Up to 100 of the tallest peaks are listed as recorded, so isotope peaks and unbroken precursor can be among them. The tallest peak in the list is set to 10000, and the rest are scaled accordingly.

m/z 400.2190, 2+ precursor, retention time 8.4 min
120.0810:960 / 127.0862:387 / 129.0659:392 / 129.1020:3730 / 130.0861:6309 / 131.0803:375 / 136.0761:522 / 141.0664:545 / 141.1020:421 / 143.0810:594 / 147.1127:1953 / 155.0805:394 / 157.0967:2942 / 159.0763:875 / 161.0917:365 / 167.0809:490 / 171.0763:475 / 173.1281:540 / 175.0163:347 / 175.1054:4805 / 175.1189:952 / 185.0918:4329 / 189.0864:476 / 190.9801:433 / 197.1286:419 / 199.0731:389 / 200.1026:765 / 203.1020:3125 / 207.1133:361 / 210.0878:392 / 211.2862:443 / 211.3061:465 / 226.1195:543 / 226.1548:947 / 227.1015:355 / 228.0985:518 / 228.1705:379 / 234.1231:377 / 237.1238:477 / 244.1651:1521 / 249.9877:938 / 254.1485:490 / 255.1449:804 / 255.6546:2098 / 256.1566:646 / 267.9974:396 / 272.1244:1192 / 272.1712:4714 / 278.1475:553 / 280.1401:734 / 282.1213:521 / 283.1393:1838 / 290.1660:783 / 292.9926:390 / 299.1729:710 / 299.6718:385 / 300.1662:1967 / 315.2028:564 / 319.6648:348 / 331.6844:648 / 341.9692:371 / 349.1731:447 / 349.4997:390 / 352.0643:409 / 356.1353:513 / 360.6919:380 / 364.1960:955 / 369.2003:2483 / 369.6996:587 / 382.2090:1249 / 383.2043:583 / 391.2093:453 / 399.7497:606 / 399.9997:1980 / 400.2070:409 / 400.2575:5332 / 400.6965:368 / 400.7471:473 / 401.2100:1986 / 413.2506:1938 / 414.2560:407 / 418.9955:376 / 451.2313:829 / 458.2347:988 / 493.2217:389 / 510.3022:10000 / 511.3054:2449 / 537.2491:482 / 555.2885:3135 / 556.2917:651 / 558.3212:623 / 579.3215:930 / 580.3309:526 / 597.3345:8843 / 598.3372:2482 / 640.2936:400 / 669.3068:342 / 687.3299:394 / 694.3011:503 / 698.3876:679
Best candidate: TTSPIH(+15.99)K (90%)
Molecular formula: C34H58N10O12 | Calculated mass: 798.4236 Da | Error: -0.2 ppm | Explained intensity: 53% | Backbone bonds with an ion: 6 of 6 | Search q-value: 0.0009 | Organism: Arabidopsis thaliana | Order taken from the database: none
Identified fragments:
- 129.1020: y1-18
- 130.0861: y1-17
- 147.1127: y1
- 161.0917: internal TS-28
- 171.0763: internal TS-18
- 175.1054: a2
- 185.0918: b2-18
- 189.0864: internal TS
- 203.1020: b2
- 255.6546: y4^2
- 256.1566: y4^2+i
- 272.1244: b3-18
- 283.1393: y2-17
- 290.1660: y5-18^2
- 299.1729: y5^2
- 299.6718: y5^2+i
- 300.1662: y2
- 364.1960: internal PIH(+15.99)
- 391.2093: p-18^2
- 413.2506: y3
- 414.2560: y3+i
- 451.2313: internal SPIH(+15.99)
- 510.3022: y4
- 511.3054: y4+i
- 579.3215: y5-18
- 597.3345: y5
- 598.3372: y5+i
- 698.3876: y6

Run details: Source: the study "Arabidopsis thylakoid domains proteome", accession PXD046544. This one is from Arabidopsis thaliana. Thylakoids from rosettes solubilised with digitonin, fractions pelleted by differential centrifugation; short SDS-PAGE, in-gel trypsin digestion; C18 nanoLC 60 min gradient, Q Exactive HF data-dependent MS/MS, iRT peptides spiked. Proteolytic enzyme: trypsin. How were the ions fragmented? By HCD.